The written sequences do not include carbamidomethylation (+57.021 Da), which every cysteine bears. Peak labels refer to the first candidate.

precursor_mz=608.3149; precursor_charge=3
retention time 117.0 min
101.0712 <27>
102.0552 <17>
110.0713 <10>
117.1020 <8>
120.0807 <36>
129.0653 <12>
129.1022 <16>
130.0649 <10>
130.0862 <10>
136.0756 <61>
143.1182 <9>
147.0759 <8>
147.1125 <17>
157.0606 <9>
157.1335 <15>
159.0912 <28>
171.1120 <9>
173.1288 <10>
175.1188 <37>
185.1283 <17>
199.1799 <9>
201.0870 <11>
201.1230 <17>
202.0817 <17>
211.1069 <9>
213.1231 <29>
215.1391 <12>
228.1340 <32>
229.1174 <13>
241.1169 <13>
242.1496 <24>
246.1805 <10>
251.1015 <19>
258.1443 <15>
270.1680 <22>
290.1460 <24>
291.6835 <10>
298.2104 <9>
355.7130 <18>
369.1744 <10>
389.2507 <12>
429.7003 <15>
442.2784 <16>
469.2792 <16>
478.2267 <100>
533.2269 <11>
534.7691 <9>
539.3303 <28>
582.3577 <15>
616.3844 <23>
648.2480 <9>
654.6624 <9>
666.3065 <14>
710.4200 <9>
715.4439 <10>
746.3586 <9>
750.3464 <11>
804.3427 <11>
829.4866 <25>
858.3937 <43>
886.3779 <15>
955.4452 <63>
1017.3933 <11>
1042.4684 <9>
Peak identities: y1 +R = 175.1188, y2 +D = 290.1460, y4 +QD = 533.2269, y5 +D = 648.2480, y7 +PL = 858.3937, y7++ = 429.7003, y8 +P = 955.4452, y8++ = 478.2267, y9 +S = 1042.4684, b2 +VQ = 228.1340, b5 +VAA = 469.2792, b6 +L = 582.3577, b7 +Q = 710.4200, b2-NH3 = 211.1069, int. VAA = 242.1496, int. PPLDQD = 666.3065, imm Q = 101.0712
Leading candidate: VQVAALQASPPLDQDDR
Match probability: 0.99
PTMs: none | Formula: C77H127N23O28 | Monoisotopic mass: 1821.9221 Da | Precursor error: +0.4 ppm | Share of listed intensity explained: 39% | Bond coverage: 11 of 16 | Order taken from the database: V1-Q2, V3-A5, P11-L12, Q14-D15

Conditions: The sample was sourced from Homo sapiens. The protease here was trypsin. Fragmentation used: HCD.